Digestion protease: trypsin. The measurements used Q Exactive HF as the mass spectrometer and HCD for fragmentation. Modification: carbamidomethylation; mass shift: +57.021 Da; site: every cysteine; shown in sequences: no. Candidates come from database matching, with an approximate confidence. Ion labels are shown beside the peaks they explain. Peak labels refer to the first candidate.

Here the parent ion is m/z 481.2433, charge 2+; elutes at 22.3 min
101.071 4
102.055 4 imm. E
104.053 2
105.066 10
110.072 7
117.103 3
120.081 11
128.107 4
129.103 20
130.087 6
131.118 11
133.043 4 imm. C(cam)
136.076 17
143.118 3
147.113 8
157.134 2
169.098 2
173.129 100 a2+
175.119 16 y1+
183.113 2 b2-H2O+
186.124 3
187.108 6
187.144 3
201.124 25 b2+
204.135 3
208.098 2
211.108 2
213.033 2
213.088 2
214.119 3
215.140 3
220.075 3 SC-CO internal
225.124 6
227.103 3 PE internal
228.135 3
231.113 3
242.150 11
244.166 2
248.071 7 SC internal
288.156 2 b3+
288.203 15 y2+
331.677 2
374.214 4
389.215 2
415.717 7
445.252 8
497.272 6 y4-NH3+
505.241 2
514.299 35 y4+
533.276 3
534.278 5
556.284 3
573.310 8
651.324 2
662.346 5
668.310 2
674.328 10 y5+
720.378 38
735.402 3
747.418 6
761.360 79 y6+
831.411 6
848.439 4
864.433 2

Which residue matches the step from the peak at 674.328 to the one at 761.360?
Spacing 87.032 -> serine (S), residue mass 87.032.

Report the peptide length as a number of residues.
Length: 8 residues.

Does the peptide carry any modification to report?
Negative.

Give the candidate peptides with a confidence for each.
SISCPEIR
Posterior probability: 98%

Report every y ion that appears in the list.
y1, y2, y4, y5 and y6.